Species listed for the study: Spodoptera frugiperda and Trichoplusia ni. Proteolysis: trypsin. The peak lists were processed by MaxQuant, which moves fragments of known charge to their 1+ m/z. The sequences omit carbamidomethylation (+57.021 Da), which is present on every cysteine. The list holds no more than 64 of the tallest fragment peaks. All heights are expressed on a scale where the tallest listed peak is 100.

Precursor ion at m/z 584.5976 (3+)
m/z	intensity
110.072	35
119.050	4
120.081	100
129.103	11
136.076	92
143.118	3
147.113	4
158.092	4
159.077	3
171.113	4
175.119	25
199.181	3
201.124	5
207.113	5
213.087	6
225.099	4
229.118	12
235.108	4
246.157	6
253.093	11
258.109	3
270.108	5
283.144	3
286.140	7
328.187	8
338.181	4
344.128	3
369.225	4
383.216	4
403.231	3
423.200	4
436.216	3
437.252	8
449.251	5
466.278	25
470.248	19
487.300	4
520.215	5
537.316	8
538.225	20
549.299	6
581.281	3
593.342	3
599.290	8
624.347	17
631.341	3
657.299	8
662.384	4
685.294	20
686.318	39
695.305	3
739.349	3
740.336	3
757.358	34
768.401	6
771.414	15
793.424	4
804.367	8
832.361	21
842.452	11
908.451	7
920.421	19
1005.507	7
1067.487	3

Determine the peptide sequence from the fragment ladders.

The precursor has m/z 584.5976 and charge 3+, which gives a neutral mass of 1750.771 Da.

y series, read from the C-terminus, beginning at water plus a proton (19.018):
y1 175.119: +156.101 = R
y2 246.157: +71.038 = A
y3 383.216: +137.059 = H
y4 470.248: +87.032 = S
y5 599.290: +129.042 = E
y6 686.318: +87.028 = S
y7 757.358: +71.040 = A
y8 920.421: +163.063 = Y
y9 1067.487: +147.066 = F
The gap from the last y ion to the whole peptide (MH+) is 684.29, which corresponds to an open gap

b-ion ladder, read starting at the N-terminus, from a single proton (1.007):
b2 253.093: +252.086 = a gap that fits D + H (order open)
b4 423.200: +170.107 = a gap that fits A + V, or G + L/I (order open)
b5 538.225: +115.025 = D
b6 685.294: +147.069 = F
b7 832.361: +147.067 = F

Combined: [gap 252.086][gap 170.107]DFFYASESHAR. These steps give only the mass of each gap.

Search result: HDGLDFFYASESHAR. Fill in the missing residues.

252.086 = HD (calculated 252.086)
170.107 = GL (calculated 170.106)
The whole peptide comes to 1750.770 Da, against 1750.771 measured.

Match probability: 99%
Peak labels: 175.119 -> y1, 246.157 -> y2, 383.216 -> y3, 470.248 -> y4, 599.290 -> y5, 686.318 -> y6, 757.358 -> y7, 920.421 -> y8, 1067.487 -> y9, 253.093 -> b2, 423.200 -> b4, 538.225 -> b5, 685.294 -> b6, 832.361 -> b7, 158.092 -> y1-NH3, 581.281 -> y5-H2O, 739.349 -> y7-H2O, 740.336 -> y7-NH3, 520.215 -> b5-H2O, 225.099 -> a2, 657.299 -> a6, 804.367 -> a7, 143.118 -> GL-CO internal, 159.077 -> AS internal, 171.113 -> GL internal, 201.124 -> LD-CO internal, 207.113 -> YA-CO internal, 229.118 -> LD internal, 235.108 -> YA internal, 286.140 -> DGL internal, 110.072 -> Imm-H, 120.081 -> Imm-F, 136.076 -> Imm-Y